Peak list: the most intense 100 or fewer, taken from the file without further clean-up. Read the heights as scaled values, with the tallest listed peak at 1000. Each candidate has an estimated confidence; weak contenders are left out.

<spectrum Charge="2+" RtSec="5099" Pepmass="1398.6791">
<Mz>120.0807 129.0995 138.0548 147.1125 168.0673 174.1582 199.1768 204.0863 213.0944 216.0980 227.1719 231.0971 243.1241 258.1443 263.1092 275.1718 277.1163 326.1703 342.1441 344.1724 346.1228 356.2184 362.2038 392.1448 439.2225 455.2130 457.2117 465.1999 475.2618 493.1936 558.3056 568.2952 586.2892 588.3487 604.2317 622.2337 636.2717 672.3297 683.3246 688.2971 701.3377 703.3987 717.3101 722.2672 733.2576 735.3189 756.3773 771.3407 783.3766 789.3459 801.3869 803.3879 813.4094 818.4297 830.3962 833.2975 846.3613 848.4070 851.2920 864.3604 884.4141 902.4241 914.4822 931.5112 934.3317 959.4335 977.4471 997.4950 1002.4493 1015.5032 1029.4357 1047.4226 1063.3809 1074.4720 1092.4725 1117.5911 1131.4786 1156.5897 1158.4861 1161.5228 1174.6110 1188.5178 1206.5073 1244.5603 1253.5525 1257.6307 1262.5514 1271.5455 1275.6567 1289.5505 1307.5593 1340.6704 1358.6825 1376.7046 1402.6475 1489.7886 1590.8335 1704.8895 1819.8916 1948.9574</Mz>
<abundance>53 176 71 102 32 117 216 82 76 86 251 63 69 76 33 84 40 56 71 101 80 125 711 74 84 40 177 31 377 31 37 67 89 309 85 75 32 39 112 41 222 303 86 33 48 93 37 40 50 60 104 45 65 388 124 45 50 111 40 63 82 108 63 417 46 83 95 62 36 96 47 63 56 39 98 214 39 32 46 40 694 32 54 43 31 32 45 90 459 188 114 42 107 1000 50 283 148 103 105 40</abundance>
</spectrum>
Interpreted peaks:
- immonium F, 120.0807
- y1, 147.1125
- int. NT, 216.0980
- int. ET, 231.0971
- y2-NH3, 258.1443
- y2, 275.1718
- int. FE, 277.1163
- int. TED, 346.1228
- b3, 356.2184
- y3, 362.2038
- int. EDF, 392.1448
- int. TEDF, 493.1936
- b5-H2O, 568.2952
- b6-H2O, 683.3246
- b6, 701.3377
- y6, 703.3987
- y7, 818.4297
- b7-H2O, 830.3962
- b7, 848.4070
- y8-NH3, 914.4822
- y8, 931.5112
- b8-H2O, 959.4335
- b8, 977.4471
- b9-H2O, 1074.4720
- b9, 1092.4725
- y9, 1117.5911
- y10-H2O, 1156.5897
- y10, 1174.6110
- b10-H2O, 1188.5178
- b10, 1206.5073
- y11, 1275.6567
- b11-H2O, 1289.5505
- b11, 1307.5593
- y12-H2O, 1358.6825
- y12, 1376.7046
- b12-H2O, 1402.6475
- y13, 1489.7886
- y14, 1590.8335
- y15, 1704.8895
- y16, 1819.8916
- y17, 1948.9574
Hits:
#1 LLETEDFEDNTITTGWLDDLISQK: very strong
Modifications: none
Molecular formula: C123H190N28O46
Matched intensity: 61%
Backbone bonds with an ion: 17 of 23
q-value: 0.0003
Observed mass: 2795.344 Da
Residues whose order the peaks leave open: L1-E3, T4-D6, D19-I21

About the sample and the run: Digestion of the proteins employed trypsin.